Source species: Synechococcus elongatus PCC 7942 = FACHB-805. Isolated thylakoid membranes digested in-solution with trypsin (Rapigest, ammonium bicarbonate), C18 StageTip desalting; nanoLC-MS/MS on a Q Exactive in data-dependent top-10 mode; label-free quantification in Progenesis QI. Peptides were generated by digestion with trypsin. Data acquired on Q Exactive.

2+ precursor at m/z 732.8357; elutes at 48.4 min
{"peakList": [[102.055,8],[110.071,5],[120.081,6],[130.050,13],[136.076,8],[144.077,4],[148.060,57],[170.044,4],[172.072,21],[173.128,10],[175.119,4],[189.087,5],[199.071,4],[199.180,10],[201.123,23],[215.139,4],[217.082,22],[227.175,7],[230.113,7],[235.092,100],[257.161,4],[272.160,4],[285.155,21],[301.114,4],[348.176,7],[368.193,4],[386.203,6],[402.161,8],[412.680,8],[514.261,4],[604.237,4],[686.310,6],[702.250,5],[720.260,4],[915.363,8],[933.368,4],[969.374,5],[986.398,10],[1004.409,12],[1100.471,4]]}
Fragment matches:
mz,ion
148.060,y1 +E
235.092,y2 +S
348.176,y3 +I
172.072,b2 +NG
285.155,b3 +I
386.203,b4 +T
514.261,b5 +Q
686.310,b7 +GD
933.368,b9 +C(cam)S
1004.409,b10 +A
130.050,y1-H2O
217.082,y2-H2O
368.193,b4-H2O
915.363,b9-H2O
986.398,b10-H2O
1100.471,b11-NH3
144.077,a2
257.161,a3
173.128,IS-CO internal
199.180,II-CO internal
201.123,IS internal
215.139,IT internal
227.175,II internal
230.113,TQ internal
272.160,GIT internal
301.114,QGD internal
402.161,TQGD internal
102.055,imm(E)
Suggested sequence: NGITQGDC(cam)SAIISE
Assignment confidence: almost certain, 99%
Mass error: +0.4 ppm | Explained intensity: 86% | Bond coverage: 10 of 13 | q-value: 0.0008 | Neutral mass: 1463.657 Da